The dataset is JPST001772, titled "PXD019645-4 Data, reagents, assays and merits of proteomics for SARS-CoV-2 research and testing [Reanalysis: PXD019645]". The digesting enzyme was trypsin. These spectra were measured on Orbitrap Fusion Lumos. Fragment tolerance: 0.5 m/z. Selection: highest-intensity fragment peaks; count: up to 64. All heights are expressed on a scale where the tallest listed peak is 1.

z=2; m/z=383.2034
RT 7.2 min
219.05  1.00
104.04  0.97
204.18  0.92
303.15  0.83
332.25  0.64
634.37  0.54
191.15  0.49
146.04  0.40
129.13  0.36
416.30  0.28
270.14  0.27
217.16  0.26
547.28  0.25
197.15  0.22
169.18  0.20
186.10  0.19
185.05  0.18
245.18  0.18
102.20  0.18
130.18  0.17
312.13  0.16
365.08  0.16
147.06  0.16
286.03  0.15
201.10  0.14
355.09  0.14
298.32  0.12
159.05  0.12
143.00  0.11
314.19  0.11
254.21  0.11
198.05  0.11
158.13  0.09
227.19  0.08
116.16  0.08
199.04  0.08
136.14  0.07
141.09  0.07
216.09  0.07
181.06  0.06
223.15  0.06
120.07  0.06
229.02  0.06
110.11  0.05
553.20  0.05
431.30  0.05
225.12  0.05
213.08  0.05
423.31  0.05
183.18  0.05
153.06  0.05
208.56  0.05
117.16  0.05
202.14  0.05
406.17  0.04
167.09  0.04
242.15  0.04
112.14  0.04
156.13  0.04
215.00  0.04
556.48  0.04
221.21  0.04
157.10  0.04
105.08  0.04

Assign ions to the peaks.
y1 +K (147.06); y2 +G (204.18); y3 +V (303.15); y4 +L (416.30); y5 +M (547.28); y6 +S (634.37); b2 +MS (219.05); y1-18 (129.13); y2-18 (186.10); b2-18 (201.10); a2 (191.15)

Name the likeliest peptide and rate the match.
{"MSMLVGK": "very strong"}

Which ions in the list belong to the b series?
b2.

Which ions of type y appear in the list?
y1, y2, y3, y4, y5 and y6.

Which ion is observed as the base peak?
The ion b2 gives the peak at m/z 219.05; it corresponds to the first 2 residues (MS), charge 1+.